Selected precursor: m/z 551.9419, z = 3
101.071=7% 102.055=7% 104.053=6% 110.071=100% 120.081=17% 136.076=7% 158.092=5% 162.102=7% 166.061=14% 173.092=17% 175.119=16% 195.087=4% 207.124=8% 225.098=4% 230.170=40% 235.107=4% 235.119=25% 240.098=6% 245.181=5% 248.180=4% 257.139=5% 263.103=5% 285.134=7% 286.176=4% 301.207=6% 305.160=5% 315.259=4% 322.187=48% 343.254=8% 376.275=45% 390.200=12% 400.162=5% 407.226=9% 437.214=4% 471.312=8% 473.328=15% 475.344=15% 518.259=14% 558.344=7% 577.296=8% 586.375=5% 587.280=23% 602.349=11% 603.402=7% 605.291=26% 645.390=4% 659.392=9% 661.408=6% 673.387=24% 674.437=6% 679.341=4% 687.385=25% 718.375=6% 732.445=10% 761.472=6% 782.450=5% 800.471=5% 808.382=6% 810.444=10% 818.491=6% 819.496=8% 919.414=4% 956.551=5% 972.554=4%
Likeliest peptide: [TMT6plex]-C[Carbamidomethyl]QSLQEELDFR
Estimated confidence: secure
Theoretical neutral mass: 1652.8031 Da; Mass error: +0.5 ppm; Explained intensity: 33%; Backbone bonds with an ion: 9 of 10; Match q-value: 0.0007; Protein: Lamin-B2 (LMNB2, Q03252); Residues: 212-222; Taxon: Homo sapiens; Observed mass: 1652.804 Da; Residues the ladder does not order: E7-L8
Fragment assignments: imm. Q at 101.071, imm. E at 102.055, imm. F at 120.081, y1-NH3 at 158.092, y1 at 175.119, cleaved tag at 230.170, y2-NH3 at 305.160, y2 at 322.187, b1 at 390.200, y3 at 437.214, b2 at 518.259, a3 at 577.296, b3-H2O at 587.280, b3 at 605.291, y5 at 679.341, b4 at 718.375, y6 at 808.382, y7-NH3 at 919.414

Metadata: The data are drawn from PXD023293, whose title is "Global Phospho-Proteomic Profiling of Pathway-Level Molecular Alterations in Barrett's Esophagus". Origin (species): Homo sapiens. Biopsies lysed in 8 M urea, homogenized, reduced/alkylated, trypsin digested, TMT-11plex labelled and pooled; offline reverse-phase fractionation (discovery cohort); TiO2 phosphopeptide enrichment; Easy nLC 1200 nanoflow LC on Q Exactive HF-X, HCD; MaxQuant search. The sample: material: esophageal biopsy; multiplexed: Barrett's esophagus, paired adjacent normal and non-Barrett's control biopsies. Proteolysis was carried out with trypsin. The measurements were made on Q Exactive HF-X. Where isotope peaks gave a fragment's charge, it was converted to its singly charged m/z.